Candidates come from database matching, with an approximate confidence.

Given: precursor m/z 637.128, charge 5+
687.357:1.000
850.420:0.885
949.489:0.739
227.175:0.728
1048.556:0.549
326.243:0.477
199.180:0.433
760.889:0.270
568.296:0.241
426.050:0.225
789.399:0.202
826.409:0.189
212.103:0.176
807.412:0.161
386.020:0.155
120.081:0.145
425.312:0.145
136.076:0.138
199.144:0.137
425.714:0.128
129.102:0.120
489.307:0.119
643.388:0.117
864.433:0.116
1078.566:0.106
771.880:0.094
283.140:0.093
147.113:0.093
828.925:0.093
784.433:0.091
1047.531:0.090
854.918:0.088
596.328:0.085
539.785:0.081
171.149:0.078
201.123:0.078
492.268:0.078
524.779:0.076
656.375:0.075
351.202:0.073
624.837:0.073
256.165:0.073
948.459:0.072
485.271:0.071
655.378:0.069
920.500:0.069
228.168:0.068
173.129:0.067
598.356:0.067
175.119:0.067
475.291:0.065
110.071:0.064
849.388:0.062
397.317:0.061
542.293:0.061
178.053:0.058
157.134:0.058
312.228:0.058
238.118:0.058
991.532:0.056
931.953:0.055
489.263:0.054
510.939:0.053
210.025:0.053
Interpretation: KVADALTNAVAH[Carbamidomethyl]VDDMPNALSALSDLHAHK
Match probability: 20%
Alternatives: K[Carbamidomethyl]VADALTNAVAHVDDMPNALSALSDLHAHK, 5%
Same sequence; the site is what is uncertain.
Measured neutral mass: 3180.604 Da
Interpreted peaks (top candidate):
  110.071 Imm-H
  129.102 y1-H2O
  147.113 y1
  228.168 b2
  485.271 b5
  492.268 y4
  539.785 y10^2
  596.328 y11^2
  598.356 b6
  624.837 b12^2
  789.399 b15^2
  807.412 y7
  854.918 b16^2
  920.500 y8
  991.532 y9
  1078.566 y10

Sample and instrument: The analysed material came from Homo sapiens. Experimental condition: material: laser-microdissected glomeruli from FFPE kidney allograft biopsy. Protein cleavage by trypsin. What were the spectra measured on? Orbitrap Fusion Lumos.